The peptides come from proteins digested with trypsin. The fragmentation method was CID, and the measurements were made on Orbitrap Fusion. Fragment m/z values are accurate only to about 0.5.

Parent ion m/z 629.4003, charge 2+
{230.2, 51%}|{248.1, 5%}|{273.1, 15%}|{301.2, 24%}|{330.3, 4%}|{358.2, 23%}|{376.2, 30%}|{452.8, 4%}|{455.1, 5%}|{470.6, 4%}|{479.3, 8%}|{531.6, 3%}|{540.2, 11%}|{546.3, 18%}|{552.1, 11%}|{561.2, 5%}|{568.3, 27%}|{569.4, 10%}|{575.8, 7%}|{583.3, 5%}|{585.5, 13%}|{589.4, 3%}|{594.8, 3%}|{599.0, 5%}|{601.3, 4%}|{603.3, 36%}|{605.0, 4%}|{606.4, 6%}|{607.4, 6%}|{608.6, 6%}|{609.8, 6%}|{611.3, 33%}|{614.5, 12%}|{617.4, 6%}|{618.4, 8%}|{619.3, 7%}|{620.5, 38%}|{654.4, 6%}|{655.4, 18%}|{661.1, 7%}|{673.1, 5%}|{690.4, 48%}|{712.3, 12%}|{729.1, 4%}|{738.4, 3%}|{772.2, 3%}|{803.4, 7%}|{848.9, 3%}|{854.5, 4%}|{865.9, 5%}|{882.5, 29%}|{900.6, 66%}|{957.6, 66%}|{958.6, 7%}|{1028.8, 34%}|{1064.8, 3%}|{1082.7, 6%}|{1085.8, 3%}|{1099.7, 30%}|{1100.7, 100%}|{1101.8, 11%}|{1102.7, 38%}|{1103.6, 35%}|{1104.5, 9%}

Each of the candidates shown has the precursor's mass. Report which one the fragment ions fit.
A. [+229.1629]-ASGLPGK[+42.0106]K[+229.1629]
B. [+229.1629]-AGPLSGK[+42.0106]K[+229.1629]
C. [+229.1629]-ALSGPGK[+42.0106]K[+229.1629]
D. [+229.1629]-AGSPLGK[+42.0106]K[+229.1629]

Select B ([+229.1629]-AGPLSGK[+42.0106]K[+229.1629]).

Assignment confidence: almost certain
Peak labels: 376.2 y1 | 546.3 y2 | 603.3 y3 | 690.4 y4 | 803.4 y5 | 900.6 y6 | 957.6 y7 | 479.3 y7^2 | 301.2 b1 | 358.2 b2 | 455.1 b3 | 568.3 b4 | 655.4 b5 | 712.3 b6 | 882.5 b7 | 273.1 a1 | 330.3 a2 | 854.5 a7 | 620.5 prec-H2O^2 | 569.4 b4 iso1 | 958.6 y7 iso1